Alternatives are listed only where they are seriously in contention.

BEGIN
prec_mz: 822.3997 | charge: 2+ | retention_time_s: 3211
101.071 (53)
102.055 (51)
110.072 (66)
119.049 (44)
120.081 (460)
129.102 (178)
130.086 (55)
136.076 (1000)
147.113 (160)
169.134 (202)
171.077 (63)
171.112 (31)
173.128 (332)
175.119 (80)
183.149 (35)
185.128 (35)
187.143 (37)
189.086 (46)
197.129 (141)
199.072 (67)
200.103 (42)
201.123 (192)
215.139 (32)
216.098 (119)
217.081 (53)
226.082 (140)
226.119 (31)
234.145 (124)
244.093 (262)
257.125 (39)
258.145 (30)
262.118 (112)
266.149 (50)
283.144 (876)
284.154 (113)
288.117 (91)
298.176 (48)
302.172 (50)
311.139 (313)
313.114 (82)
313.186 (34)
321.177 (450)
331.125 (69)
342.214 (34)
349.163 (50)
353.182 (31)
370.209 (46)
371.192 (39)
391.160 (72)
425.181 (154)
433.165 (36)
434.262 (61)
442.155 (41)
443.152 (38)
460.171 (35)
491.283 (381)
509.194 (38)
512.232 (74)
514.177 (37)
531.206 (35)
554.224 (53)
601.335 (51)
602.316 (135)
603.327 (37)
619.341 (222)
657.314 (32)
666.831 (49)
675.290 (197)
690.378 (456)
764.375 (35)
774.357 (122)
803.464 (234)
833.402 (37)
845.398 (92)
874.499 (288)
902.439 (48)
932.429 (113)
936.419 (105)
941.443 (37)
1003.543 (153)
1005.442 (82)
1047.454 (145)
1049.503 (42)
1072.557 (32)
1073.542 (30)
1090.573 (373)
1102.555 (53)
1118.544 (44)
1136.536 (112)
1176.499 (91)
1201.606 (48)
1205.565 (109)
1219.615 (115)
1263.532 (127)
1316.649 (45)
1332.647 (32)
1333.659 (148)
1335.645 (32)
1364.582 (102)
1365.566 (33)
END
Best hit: YFNESEALAQGISSK
Estimated probability: 0.99
Modifications: none; Elemental formula: C72H110N18O26; Matched intensity: 71%; Bond coverage: 13 of 14; Species: Drosophila melanogaster; Measured neutral mass: 1642.785 Da; Residues whose order the peaks leave open: Y1-F2
Peaks accounted for: imm. Q (101.071); imm. E (102.055); imm. F (120.081); y1-H2O (129.102); y1-NH3 (130.086); imm. Y (136.076); y1 (147.113); int. GI (171.112); int. IS-CO (173.128); int. AL (185.128); int. ES-CO (189.086); int. ES-H2O (199.072); int. AQ (200.103); int. IS (201.123); int. NE-CO (216.098); int. ES (217.081); int. NE-H2O (226.082); y2 (234.145); int. NE (244.093); int. AQG (257.125); int. GIS (258.145); int. FN (262.118); a2 (283.144); int. SEA (288.117); b2 (311.139); int. NES-H2O (313.114); int. LAQ (313.186); y3 (321.177); int. NES (331.125); int. LAQG (370.209); int. FNE (391.160); b3 (425.181); y4 (434.262); y5 (491.283); b4 (554.224); y6-H2O (601.335); y6-NH3 (602.316); y6 (619.341); y7 (690.378); y8 (803.464); y9 (874.499); y10 (1003.543); y11-H2O (1072.557); y11-NH3 (1073.542); y11 (1090.573); y12-H2O (1201.606); y12 (1219.615); y13 (1333.659)

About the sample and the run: Biological source: Drosophila melanogaster. Cleaved with trypsin. MS2 spectra: HCD, acquired on Q Exactive.